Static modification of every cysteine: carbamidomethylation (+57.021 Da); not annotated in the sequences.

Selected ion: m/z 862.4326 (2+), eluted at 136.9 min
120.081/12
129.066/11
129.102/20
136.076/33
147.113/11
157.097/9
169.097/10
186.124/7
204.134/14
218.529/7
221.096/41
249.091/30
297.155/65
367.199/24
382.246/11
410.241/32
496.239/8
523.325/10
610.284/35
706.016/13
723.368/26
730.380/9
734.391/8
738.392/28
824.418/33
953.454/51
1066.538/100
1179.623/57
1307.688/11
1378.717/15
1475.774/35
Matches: {"M[+15.9949]TPAQILETLNEYGK": 0.99}
Formula: C75H122N18O26S
Error: +0.5 ppm
From protein: Argininosuccinate synthase (argG, B9LA09)
Observed mass: 1722.851 Da
Ion assignments: 129.102 is y1-H2O, 136.076 is imm Y, 147.113 is y1, 169.097 is internal PA, 186.124 is y2-H2O, 204.134 is y2, 221.096 is a2, 249.091 is b2, 297.155 is internal PAQ, 367.199 is y3, 410.241 is internal PAQI, 496.239 is y4, 523.325 is internal PAQIL, 610.284 is y5, 723.368 is y6, 738.392 is y13 2+, 824.418 is y7, 953.454 is y8, 1066.538 is y9, 1179.623 is y10, 1307.688 is y11, 1378.717 is y12, 1475.774 is y13

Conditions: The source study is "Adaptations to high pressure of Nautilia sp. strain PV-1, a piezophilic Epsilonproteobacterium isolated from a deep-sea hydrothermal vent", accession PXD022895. The biological material was derived from Nautilia sp. PV-1. Sample conditions: strain: PV-1; material: cells; genome: NZ_CP026530. Proteins were digested with trypsin. Mass spectrometer: Q Exactive HF.